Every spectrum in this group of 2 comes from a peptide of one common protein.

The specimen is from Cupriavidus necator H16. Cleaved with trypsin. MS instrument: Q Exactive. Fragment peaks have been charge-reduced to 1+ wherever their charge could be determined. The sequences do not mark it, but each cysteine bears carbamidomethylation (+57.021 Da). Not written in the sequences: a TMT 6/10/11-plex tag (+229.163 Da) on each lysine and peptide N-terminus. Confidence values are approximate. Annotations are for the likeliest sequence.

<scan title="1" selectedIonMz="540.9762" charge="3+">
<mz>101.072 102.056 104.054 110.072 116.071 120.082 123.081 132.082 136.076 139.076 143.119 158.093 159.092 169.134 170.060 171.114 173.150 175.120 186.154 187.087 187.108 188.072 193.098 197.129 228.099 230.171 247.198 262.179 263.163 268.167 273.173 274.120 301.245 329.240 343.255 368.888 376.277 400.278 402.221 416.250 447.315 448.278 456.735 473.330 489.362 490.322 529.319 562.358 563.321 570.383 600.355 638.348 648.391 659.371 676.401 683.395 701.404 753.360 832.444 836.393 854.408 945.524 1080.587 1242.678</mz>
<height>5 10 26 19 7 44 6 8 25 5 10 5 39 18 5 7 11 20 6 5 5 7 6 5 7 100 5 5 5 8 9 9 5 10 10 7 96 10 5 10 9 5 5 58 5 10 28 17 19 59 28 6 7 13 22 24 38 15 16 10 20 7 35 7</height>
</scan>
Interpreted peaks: 376.277 is y1, 562.358 is y2, 676.401 is y3, 329.240 is b1, 400.278 is b2, 529.319 is b3, 600.355 is b4, 701.404 is b5, 832.444 is b6, 945.524 is b7, 659.371 is y3-NH3, 683.395 is b5-H2O, 301.245 is a1, 102.056 is imm E, 104.054 is imm M, 159.092 is imm W, 230.171 is intact tag
Likeliest peptide: VAEATMLNWK
Probability: 99%

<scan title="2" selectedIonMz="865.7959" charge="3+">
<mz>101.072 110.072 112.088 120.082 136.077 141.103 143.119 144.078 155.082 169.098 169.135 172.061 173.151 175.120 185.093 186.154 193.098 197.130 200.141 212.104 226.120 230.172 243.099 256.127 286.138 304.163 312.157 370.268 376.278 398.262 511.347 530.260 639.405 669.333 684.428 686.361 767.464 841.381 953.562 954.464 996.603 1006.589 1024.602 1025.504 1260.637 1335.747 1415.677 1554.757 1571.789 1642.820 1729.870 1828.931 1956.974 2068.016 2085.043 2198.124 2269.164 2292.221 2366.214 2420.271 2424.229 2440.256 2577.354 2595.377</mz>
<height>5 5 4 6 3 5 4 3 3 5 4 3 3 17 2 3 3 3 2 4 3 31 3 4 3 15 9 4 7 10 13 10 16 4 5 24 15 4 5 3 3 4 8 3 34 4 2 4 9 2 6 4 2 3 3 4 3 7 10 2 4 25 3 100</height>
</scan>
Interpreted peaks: 175.120 is y1, 304.163 is y2, 530.260 is y4, 686.361 is y5, 1260.637 is y11, 1571.789 is y14, 1642.820 is y15, 1729.870 is y16, 1828.931 is y17, 1956.974 is y18, 2085.043 is y19, 2198.124 is y20, 2269.164 is y21, 398.262 is b2, 511.347 is b3, 639.405 is b4, 767.464 is b5, 953.562 is b7, 1024.602 is b8, 1335.747 is b11, 2292.221 is b20, 669.333 is y5-NH3, 841.381 is y7-NH3, 954.464 is y8-NH3, 1025.504 is y9-NH3, 1554.757 is y14-NH3, 2068.016 is y19-NH3, 1006.589 is b8-H2O, 370.268 is a2, 996.603 is a8, 2595.377 is parent, 141.103 is int AP-CO, 169.098 is int AP, 169.135 is int PV-CO, 197.130 is int PV, 312.157 is int PVD, 101.072 is imm Q, 112.088 is imm R-NH3, 120.082 is imm F, 230.172 is intact tag
Likeliest peptide: PALQQVSAPVDFAALGDRPEER
Probability: 99%

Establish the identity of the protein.
Dihydrolipoyllysine-residue succinyltransferase component of 2-oxoglutarate dehydrogenase complex (sucB, P52993).

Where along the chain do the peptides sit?
VAEATMLNWK (15-24), PALQQVSAPVDFAALGDRPEER (168-189).

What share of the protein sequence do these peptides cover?
Of 416 residues, they cover 32 (8%).